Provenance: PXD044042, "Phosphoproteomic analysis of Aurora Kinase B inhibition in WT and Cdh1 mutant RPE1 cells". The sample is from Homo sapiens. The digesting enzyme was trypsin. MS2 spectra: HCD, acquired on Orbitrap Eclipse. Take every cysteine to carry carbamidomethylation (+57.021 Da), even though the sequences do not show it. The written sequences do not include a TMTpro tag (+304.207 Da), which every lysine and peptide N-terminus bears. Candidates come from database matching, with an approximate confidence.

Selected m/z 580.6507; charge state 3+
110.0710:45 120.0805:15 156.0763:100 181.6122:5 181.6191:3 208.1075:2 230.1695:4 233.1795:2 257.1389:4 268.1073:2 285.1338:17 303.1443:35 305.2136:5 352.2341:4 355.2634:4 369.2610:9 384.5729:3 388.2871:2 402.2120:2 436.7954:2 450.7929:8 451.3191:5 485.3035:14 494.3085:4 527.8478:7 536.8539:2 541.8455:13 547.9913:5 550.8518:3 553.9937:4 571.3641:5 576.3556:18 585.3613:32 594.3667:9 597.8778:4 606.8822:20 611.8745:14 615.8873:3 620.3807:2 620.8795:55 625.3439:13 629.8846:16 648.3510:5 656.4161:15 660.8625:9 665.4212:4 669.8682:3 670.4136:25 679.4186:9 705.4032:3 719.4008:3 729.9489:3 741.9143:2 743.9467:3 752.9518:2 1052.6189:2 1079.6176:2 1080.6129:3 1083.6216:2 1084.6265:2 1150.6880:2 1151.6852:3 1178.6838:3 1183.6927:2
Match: KYSLS[Phospho]AVFH (60%); KYS[Phospho]LSAVFH (35%)
Localization is not certain.
Protein match: Myoferlin (MYOF, Q9NZM1)
Residues: 573-581
Precursor neutral mass: 1738.930 Da
Fragment ions, assuming the first: y1 (156.0763) | y2 (303.1443) | y3 (402.2120) | b1²⁺ (369.2610) | b2²⁺ (450.7929) | b3²⁺ (494.3085) | b4²⁺ (550.8518) | b6²⁺ (669.8682) | b7²⁺ (719.4008) | y2-H2O (285.1338) | b3-H2O²⁺ (485.3035) | b4-H2O²⁺ (541.8455) | b5-H3PO4²⁺ (585.3613) | b5-H2O²⁺ (625.3439) | b6-H3PO4²⁺ (620.8795) | b6-H2O²⁺ (660.8625) | b7-H3PO4²⁺ (670.4136) | b8-H3PO4²⁺ (743.9467) | prec-H3PO4³⁺ (547.9913) | imm. H (110.0710) | imm. F (120.0805) | whole tag (305.2136)